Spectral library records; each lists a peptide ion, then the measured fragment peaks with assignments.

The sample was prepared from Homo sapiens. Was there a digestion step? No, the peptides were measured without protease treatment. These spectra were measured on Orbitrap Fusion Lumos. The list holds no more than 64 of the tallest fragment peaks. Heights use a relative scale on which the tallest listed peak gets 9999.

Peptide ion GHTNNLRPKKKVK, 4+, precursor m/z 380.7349
- 110.072   3952 H immonium
- 122.072   1817
- 129.103   9789 y(1)-H2O
- 130.087   1932 y(1)-NH3
- 147.113   2593 y(1)
- 150.067   1318
- 167.094   5185 a(2)
- 178.062   3947
- 195.088   9999 b(2)
- 216.099   677 int TN
- 226.156   1471 int PK
- 228.172   1012 y(2)-H2O
- 246.182   2842 y(2)
- 278.126   701 b(3)-H2O
- 296.137   1194 b(3)
- 356.267   1108 y(3)-H2O
- 357.251   627 y(3)-NH3
- 374.278   2568 y(3)
- 392.169   882 b(4)-H2O
- 410.180   972 b(4)
- 485.346   1023 y(4)-NH3
- 495.341   687 int LRPK
- 502.373   1446 y(4)
- 524.223   939 b(5)
- 590.372   841
- 599.328   602
- 723.429   773
- 727.522   1733 y(6)
- 733.940   790
- 737.481   698
- 824.477   2127
- 851.524   810
- 865.577   559
- 883.623   2113 y(7)
- 952.571   1020
- 964.645   1186
- 983.520   894
- 996.707   2292 y(8)
- 1000.547   994 b(9)-H2O
- 1006.692   1283
- 1038.536   1014
- 1078.685   1496
- 1080.669   970
- 1092.723   1268
- 1110.750   4741 y(9)
- 1161.725   882
- 1190.745   768
- 1197.747   1252
- 1207.773   1791 y(10)-NH3
- 1224.793   4333 y(10)
- 1235.762   2029
- 1290.796   1058
- 1307.831   2223 y(11)-H2O
- 1309.819   1100
- 1325.841   2624 y(11)
- 1373.817   1990 b(12)
- 1391.827   1974
- 1427.866   2466
- 1444.882   4924 y(12)-H2O
- 1462.901   5986 y(12)
- 1467.865   2259
- 1484.887   6498
- 1501.904   8241
- 1519.922   8183 prec
Certainty: 99%